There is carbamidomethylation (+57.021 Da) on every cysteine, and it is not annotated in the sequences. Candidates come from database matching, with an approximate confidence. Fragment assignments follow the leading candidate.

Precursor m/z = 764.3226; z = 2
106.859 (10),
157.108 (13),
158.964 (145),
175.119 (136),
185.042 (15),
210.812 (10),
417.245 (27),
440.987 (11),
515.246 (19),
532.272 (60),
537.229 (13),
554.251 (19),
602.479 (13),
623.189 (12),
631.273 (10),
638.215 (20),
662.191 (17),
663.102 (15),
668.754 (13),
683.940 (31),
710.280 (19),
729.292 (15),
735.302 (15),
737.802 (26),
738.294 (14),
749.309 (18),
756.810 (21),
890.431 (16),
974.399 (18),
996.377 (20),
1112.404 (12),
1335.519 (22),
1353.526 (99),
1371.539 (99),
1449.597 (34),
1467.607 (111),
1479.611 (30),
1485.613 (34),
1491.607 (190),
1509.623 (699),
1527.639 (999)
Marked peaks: 157.11 (y1-18); 175.12 (y1); 417.25 (y3); 515.25 (y4-17); 532.27 (y4); 638.22 (b9); 668.75 (b15-17^2+); 890.43 (y7); 996.38 (b12); 1335.52 (b15-18); 1353.53 (b15); 1527.64 (precursor)
Leading candidate: GGSGGGGGESRDDIER with a sodium ion in place of a proton (+21.982 Da); the site is not settled
Match confidence: uncertain, 40%

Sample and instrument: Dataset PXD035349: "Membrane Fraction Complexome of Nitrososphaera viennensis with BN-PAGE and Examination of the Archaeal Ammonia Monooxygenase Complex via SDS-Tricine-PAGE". Sample origin: Nitrososphaera viennensis EN76. Conditions of this sample: strain: EN76; material: membrane fraction; medium: freshwater medium with ammonium chloride and pyruvate; setting: continuous bioreactor culture; extract: n-dodecyl-beta-D-maltoside solubilised membrane proteins, gel bands. Protease used: trypsin. Mass spectrometer: Q Exactive HF. The software merged each recognised isotope cluster into one peak at charge 1.